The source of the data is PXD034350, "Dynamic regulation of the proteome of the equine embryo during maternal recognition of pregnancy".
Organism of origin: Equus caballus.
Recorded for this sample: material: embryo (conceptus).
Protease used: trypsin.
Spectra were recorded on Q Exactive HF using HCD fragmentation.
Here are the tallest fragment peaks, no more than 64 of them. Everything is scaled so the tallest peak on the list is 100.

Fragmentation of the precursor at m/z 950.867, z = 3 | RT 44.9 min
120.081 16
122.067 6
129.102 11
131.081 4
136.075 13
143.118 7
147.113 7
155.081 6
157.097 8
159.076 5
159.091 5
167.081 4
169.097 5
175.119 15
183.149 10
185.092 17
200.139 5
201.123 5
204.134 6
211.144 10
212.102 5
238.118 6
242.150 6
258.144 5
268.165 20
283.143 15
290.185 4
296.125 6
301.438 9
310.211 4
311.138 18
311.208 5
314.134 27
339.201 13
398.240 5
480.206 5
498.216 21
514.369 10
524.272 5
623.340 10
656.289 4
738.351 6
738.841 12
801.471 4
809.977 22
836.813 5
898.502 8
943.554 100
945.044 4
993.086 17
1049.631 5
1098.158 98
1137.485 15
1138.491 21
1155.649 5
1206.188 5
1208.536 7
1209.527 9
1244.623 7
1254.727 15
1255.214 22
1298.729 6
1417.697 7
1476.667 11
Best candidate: ASPSPTDPIVPAVPIGPPPAGFRDILLR
Estimated confidence: probable
Elemental formula: C132H212N34O36
Explained intensity: 61%
Bond coverage: 10 of 27
Protein: Pyruvate carboxylase (PC, A0A5F5PVH8)
Location: 542-569
Order taken from the database: A1-S2, P3-P5, T6-D7, P11-V13, P14-P17, P18-D24
Fragment annotation: 120.081 (Imm-F) | 131.081 (a2) | 155.081 (GP internal) | 157.097 (SP-CO internal) | 159.076 (b2) | 167.081 (SP-H2O internal) | 169.097 (PA internal) | 175.119 (y1) | 183.149 (PI-CO internal) | 185.092 (SP internal) | 211.144 (PI internal) | 238.118 (b3-H2O) | 268.165 (VPA internal) | 296.125 (PTD-H2O internal) | 310.211 (PIV internal) | 314.134 (PTD internal) | 498.216 (PSPTD internal) | 514.369 (y4) | 524.272 (PTDPI internal) | 623.340 (PTDPIV internal) | 656.289 (b7) | 809.977 (y15++) | 943.554 (y18++) | 993.086 (y19++) | 1049.631 (y20++) | 1098.158 (y21++) | 1206.188 (y23++) | 1254.727 (y11)